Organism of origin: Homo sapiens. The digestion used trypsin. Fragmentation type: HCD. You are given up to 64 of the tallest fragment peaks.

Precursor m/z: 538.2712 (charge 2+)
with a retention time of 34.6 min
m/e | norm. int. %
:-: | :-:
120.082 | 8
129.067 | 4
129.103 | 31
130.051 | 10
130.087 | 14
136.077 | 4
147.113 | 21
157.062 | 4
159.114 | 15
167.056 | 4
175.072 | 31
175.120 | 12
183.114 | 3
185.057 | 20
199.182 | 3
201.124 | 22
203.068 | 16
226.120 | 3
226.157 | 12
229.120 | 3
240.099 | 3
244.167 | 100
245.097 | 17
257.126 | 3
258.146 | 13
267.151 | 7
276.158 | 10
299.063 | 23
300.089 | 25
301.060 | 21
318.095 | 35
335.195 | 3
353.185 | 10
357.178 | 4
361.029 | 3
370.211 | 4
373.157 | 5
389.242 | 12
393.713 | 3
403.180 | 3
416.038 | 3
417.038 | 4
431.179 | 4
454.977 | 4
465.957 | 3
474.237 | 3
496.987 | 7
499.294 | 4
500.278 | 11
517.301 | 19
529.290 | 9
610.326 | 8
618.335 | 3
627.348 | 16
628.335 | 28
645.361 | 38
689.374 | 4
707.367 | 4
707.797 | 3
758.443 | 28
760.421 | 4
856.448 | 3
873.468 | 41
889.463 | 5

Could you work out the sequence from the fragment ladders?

Precursor at m/z 538.2712 and 2+, hence neutral mass 1074.528 Da.

Starting from water plus a proton (19.018), the y series reads from the C-terminus:
y1 147.113: +128.095 = K
y2 276.158: +129.045 = perhaps E
y3 389.242: +113.084 = L/I
y4 517.301: +128.059 = Q
y5 645.361: +128.060 = Q
y6 758.443: +113.082 = L/I
y7 873.468: +115.025 = D
Final y -> MH+: 202.07 = a gap, perhaps A + M, or D + S

b series read N-terminus first; origin at a proton (1.007):
b2 203.068: +202.061 = a gap, perhaps A + M, or D + S
b3 318.095: +115.027 = D
b4 431.179: +113.084 = L/I

Reading, N- to C-terminus: [202.061]DLQQL[129.045]K (unresolved stretches are given as masses). Each L may be isoleucine.

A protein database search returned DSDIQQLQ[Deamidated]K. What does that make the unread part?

DS accounts for the 202.061 gap (calc. 202.059).
Q[Deamidated] accounts for the 129.045 gap (calc. 129.043).
The peptide's calculated mass is 1074.519 Da.

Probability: 99%
Annotation: 129.103 is y1-H2O, 130.087 is y1-NH3, 147.113 is y1, 175.072 is a2, 185.057 is b2-H2O, 201.124 is int(DI-CO), 203.068 is b2, 229.120 is int(DI), 257.126 is int(QQ), 258.146 is y2-H2O, 276.158 is y2, 318.095 is b3, 357.178 is int(DIQ), 370.211 is int(IQQ), 389.242 is y3, 431.179 is b4, 499.294 is y4-H2O, 500.278 is y4-NH3, 517.301 is y4, 628.335 is y5-NH3, 645.361 is y5, 758.443 is y6, 856.448 is y7-NH3, 873.468 is y7